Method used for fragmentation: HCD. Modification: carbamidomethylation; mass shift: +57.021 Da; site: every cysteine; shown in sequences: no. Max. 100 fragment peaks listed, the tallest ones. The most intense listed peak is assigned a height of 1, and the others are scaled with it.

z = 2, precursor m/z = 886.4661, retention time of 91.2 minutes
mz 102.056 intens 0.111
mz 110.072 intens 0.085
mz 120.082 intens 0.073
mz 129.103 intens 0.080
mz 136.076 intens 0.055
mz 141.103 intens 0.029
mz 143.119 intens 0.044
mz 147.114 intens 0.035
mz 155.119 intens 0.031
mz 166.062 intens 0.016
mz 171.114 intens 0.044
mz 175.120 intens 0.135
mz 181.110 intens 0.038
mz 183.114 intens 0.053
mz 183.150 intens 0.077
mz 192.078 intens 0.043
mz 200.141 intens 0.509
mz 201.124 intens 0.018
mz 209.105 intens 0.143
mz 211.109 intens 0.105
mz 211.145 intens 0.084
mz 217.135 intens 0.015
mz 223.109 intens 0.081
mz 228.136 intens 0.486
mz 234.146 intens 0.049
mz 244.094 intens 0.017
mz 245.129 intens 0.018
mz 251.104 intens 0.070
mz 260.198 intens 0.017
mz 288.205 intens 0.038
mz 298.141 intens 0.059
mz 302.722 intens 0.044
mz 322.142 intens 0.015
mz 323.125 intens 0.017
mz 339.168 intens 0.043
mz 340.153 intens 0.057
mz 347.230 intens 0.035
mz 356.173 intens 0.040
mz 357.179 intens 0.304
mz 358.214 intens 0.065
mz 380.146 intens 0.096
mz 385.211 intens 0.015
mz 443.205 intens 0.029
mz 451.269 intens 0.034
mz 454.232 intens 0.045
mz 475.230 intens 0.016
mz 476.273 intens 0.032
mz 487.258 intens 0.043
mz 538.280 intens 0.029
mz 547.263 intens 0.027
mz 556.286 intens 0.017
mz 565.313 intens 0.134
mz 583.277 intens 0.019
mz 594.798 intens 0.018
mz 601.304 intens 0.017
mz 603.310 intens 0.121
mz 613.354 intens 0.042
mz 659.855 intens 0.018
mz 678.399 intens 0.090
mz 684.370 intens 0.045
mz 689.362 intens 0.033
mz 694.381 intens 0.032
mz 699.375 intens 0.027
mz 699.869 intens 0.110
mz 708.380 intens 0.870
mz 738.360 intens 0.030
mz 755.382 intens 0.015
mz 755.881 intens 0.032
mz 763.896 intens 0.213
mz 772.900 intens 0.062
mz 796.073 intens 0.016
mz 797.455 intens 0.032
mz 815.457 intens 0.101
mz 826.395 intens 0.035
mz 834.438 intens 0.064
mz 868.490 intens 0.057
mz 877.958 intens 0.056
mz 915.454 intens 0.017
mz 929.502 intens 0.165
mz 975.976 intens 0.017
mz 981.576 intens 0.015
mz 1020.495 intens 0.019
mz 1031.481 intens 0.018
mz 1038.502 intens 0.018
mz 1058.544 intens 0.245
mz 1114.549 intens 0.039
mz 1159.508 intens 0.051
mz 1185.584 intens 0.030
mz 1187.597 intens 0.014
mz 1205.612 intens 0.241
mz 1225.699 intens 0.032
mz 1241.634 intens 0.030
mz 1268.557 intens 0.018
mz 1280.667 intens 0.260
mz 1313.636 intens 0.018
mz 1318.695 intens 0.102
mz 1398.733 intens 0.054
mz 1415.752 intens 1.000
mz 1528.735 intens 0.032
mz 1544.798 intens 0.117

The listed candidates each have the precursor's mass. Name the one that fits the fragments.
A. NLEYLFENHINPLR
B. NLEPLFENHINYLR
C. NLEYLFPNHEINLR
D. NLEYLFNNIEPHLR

Chosen: B (NLEPLFENHINYLR). The number of matched b and y ions is 8 for A, 19 for B, 8 for C and 8 for D.

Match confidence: confident
Fragment assignments:
mz,ion
102.056,Imm-E
110.072,Imm-H
120.082,Imm-F
136.076,Imm-Y
175.120,y1
183.150,int. PL-28
200.141,a2
211.109,b2-17
211.145,int. PL
228.136,b2
244.094,int. EN
288.205,y2
339.168,b3-18
340.153,b3-17
357.179,b3
358.214,int. PLF
451.269,y3
454.232,b4
487.258,int. EPLF
565.313,y4
594.798,y9-17^2
601.304,int. PLFEN
603.310,y9^2
659.855,y10^2
678.399,y5
699.375,y11-18^2
699.869,y11-17^2
708.380,y11^2
738.360,int. PLFENH
763.896,y12-18^2
772.900,y12^2
815.457,y6
877.958,precursor-17^2
929.502,y7
1058.544,y8
1187.597,y9-18
1205.612,y9
1318.695,y10
1398.733,y11-17
1415.752,y11
1544.798,y12